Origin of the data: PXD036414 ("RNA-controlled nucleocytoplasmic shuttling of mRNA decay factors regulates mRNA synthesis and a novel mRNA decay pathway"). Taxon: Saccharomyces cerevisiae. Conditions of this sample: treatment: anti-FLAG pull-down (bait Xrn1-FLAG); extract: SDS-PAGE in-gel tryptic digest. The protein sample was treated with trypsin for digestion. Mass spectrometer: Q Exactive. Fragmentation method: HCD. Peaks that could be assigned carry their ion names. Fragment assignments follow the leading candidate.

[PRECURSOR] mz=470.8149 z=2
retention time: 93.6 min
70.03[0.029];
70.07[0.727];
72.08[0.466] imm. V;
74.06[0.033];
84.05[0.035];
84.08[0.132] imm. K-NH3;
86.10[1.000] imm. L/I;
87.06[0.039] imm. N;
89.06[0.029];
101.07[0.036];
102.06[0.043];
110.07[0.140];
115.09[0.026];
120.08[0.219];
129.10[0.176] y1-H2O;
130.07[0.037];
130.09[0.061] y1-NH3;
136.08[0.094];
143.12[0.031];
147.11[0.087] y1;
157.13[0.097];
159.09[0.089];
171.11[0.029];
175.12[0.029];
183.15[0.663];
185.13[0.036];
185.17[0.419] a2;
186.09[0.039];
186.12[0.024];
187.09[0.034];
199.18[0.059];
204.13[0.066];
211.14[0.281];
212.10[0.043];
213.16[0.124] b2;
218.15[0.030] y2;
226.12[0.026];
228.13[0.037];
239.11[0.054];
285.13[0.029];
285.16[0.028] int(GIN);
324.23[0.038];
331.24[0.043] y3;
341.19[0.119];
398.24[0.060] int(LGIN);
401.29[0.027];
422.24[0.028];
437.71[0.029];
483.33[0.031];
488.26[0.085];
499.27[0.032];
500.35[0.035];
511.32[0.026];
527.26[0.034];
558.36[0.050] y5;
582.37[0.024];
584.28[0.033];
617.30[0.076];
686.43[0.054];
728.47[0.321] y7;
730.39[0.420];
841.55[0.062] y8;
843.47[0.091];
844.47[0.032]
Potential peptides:
* VLGINILAK - 99%
Modified residues: none
Molecular formula: C44H81N11O11
Matched intensity: 42%
Bond coverage: 6 of 8
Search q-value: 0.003
Protein match: AP-1 complex subunit gamma-1 (APL4, Q12028)
Residues: 337-345
Neutral mass: 939.615 Da
Stretches of unproven order: G3-I4, N5-I6